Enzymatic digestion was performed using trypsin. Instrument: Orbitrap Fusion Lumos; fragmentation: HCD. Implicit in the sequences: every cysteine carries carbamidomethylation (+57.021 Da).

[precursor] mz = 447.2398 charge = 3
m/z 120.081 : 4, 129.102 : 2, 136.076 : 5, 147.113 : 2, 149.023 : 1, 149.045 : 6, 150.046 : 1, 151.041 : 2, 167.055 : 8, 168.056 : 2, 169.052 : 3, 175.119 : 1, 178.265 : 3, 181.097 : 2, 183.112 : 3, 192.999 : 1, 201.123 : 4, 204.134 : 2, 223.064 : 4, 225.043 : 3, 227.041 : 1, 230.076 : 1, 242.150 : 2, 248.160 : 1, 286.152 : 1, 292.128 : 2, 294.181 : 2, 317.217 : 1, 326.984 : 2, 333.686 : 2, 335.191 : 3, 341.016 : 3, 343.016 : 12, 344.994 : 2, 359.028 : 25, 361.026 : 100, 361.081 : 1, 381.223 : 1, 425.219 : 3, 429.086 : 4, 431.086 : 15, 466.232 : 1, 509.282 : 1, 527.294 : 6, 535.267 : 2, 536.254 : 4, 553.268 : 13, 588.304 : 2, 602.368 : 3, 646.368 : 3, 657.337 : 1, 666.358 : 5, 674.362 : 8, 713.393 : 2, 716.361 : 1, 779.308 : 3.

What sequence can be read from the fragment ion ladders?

The neutral mass calculated from the precursor m/z 447.2398 and charge 3+ is 1338.698 Da.

y series, read from the C-terminus, beginning at water plus a proton (19.018):
y1 147.113: +128.095 = K
y2 248.160: +101.047 = T
y3 335.191: +87.031 = S
y4 466.232: +131.041 = M
y5 553.268: +87.036 = S
y6 666.358: +113.090 = L/I
From the last y ion to the whole peptide (MH+): 673.35 = an open gap

b series, reading in from the N-terminus, initial value a proton (1.007):
b2 286.152: +285.145 = tentatively E + R, or V + W, order unknown
b4 527.294: +241.142 = tentatively L/I + Q, order unknown
b5 674.362: +147.068 = F

What the steps support is {285.145}{241.142}FLSMSTK; they leave the rest open. L is written for L/I.

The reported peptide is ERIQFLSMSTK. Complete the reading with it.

285.145 = ER (calculated 285.144)
241.142 = IQ (calculated 241.143)
Whole peptide: calculated 1338.697 Da, measured 1338.698.

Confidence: 0.99
Fragment ions:
* 553.268 = y5
* 674.362 = b5
* 527.294 = b4
* 666.358 = y6
* 120.081 = Imm-F
* 335.191 = y3
* 646.368 = a5
* 129.102 = y1-H2O
* 147.113 = y1
* 588.304 = b10-H2O(2+)
* 466.232 = y4
* 657.337 = b5-NH3
* 286.152 = b2
* 248.160 = y2
* 381.223 = b3-H2O
* 509.282 = b4-H2O